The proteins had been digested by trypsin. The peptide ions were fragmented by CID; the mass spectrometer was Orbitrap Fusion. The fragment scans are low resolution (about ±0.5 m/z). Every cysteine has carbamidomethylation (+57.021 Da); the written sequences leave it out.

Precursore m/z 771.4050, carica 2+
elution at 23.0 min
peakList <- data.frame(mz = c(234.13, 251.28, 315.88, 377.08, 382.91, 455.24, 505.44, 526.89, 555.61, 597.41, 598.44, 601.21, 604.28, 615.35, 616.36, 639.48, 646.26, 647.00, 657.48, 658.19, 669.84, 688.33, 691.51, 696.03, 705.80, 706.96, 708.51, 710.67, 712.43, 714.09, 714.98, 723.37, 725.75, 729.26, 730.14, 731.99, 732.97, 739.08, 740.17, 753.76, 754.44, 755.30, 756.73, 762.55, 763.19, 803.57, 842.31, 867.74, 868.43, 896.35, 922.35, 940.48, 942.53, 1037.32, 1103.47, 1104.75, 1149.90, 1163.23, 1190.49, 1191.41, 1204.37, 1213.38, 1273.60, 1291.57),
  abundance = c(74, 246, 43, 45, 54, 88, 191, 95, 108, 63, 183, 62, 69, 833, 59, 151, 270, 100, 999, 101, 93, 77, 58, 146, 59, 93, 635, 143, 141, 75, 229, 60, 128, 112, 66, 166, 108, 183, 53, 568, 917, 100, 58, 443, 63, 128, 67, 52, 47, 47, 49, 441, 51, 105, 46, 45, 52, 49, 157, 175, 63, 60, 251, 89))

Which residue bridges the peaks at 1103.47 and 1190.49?
The step is 87.02; serine (S) has residue mass 87.03 and matches it.

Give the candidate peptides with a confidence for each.
1. IHTSYHQAVTATGR 0.99

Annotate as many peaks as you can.
251.28 -> b2; 505.44 -> y5; 604.28 -> y6; 646.26 -> y12^2+; 714.98 -> y13^2+; 762.55 -> precursor-H2O^2+; 803.57 -> y8; 940.48 -> y9; 1037.32 -> b9; 1103.47 -> y10; 1190.49 -> y11; 1273.60 -> y12-H2O; 1291.57 -> y12

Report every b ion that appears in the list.
b2 and b9.

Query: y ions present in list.
y5, y6, y8, y9, y10, y11, y12 and y13.

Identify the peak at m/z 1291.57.
m/z 1291.57 is identified as y12, representing the last 12 residues (TSYHQAVTATGR), charge 1+.

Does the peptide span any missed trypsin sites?
Missed sites: 0.